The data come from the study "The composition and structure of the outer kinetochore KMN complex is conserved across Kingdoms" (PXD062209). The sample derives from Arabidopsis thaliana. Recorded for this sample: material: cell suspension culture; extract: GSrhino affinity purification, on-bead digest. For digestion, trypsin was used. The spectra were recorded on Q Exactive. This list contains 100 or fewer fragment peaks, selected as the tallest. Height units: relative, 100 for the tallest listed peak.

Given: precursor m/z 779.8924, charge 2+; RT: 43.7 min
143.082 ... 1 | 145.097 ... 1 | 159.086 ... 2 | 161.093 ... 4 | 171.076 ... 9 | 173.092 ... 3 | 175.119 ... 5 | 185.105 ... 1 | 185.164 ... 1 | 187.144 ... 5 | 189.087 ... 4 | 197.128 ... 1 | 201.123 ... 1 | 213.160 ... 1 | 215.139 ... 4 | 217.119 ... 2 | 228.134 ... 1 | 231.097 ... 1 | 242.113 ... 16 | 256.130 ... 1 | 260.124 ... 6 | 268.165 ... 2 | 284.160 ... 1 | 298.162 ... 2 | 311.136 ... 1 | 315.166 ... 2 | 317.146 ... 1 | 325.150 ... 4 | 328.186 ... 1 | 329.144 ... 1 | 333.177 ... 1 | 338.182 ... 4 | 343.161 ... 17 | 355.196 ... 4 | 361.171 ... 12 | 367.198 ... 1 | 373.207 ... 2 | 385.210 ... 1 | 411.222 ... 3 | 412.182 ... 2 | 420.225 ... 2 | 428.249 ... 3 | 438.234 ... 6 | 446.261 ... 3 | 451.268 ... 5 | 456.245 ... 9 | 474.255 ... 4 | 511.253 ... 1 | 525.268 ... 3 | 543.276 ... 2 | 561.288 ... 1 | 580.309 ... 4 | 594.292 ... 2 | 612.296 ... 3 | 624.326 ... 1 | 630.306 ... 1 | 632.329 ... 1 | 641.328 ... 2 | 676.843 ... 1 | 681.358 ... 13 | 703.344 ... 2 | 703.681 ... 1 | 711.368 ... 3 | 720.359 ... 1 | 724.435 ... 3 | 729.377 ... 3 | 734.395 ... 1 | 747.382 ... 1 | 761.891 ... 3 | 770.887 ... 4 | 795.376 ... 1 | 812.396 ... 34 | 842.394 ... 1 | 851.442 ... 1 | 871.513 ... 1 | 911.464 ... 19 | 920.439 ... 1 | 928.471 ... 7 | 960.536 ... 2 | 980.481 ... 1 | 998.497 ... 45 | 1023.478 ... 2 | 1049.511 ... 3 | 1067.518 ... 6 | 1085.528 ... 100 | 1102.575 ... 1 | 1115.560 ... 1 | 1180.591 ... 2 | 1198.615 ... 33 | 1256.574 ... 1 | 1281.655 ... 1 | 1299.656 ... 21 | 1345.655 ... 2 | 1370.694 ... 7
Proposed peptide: TSATLSSVMTELYR (prob. 98%)
Elemental formula: C66H111N17O24S; Calculated mass: 1557.7709 Da; Backbone bonds with an ion: 12 of 13; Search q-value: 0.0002; Residues whose order the peaks leave open: T1-S2
Annotation: 1085.528 -> y9; 998.497 -> y8; 812.396 -> y6; 1198.615 -> y10; 1299.656 -> y11; 911.464 -> y7; 343.161 -> b4-18; 242.113 -> b3-18; 681.358 -> y5; 361.171 -> b4; 171.076 -> b2-18; 1370.694 -> y12; 1067.518 -> y9-18; 260.124 -> b3; 451.268 -> y3; 175.119 -> y1; 187.144 -> int TL-28; 770.887 -> parent-18(2+); 580.309 -> y4; 189.087 -> b2; 338.182 -> y2; 161.093 -> a2; 215.139 -> int TL; 474.255 -> b5; 173.092 -> int AT; 446.261 -> a5; 641.328 -> y11-18(2+); 1180.591 -> y10-18; 373.207 -> int SATL; 1281.655 -> y11-18; 980.481 -> y8-18; 145.097 -> int AT-28; 333.177 -> a4; 630.306 -> b7-18; 197.128 -> int TL-18; 795.376 -> y6-17; 676.843 -> y12-18(2+); 720.359 -> y13-18(2+); 201.123 -> int LS; 231.097 -> int TE; 561.288 -> b6; 747.382 -> b8